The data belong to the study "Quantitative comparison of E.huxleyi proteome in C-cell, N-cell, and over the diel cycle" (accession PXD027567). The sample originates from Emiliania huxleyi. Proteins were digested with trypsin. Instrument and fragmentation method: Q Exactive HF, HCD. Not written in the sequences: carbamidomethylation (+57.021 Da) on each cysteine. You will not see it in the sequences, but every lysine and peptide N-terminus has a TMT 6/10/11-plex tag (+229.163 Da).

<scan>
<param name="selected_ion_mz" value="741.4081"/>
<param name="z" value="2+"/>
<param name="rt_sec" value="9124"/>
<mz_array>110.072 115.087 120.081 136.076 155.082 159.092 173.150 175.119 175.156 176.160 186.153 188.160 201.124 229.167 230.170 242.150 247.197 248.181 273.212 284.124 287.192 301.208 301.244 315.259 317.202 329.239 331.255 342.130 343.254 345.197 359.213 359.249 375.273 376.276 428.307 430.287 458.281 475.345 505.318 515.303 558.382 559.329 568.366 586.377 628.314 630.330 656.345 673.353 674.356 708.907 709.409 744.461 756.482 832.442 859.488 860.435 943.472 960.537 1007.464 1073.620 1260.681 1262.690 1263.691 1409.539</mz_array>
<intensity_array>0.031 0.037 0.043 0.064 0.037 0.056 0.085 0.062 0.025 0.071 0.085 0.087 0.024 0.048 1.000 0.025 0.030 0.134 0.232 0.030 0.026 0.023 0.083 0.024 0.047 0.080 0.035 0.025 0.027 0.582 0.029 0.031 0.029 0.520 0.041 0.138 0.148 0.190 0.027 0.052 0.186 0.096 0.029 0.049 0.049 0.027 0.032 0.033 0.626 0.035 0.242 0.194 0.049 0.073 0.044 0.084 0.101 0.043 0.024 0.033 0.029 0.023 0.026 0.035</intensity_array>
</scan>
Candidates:
#1 DLTDWM(+15.99)VK, firm, 99%
Modified residues: oxidation on M6 | Error: +1.0 ppm | Share of listed intensity explained: 69% | Backbone bonds with an ion: 7 of 7 | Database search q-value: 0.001 | Precursor neutral mass: 1480.802 Da | Stretches of unproven order: none
Ions assigned: 230.17 (tag ion); 674.36 (b4); 345.20 (b1); 376.28 (y1); 709.41 (precursor-CH4SO 2+); 744.46 (y4-CH4SO); 475.35 (y2); 558.38 (y3-CH4SO); 458.28 (b2); 430.29 (a2); 943.47 (b6-CH4SO); 559.33 (b3); 860.44 (b5); 832.44 (a5); 159.09 (W immonium); 317.20 (a1); 859.49 (y5-CH4SO); 960.54 (y6-CH4SO); 1073.62 (y7-CH4SO); 656.35 (b4-H2O); 359.25 (y1-NH3); 1007.46 (b6)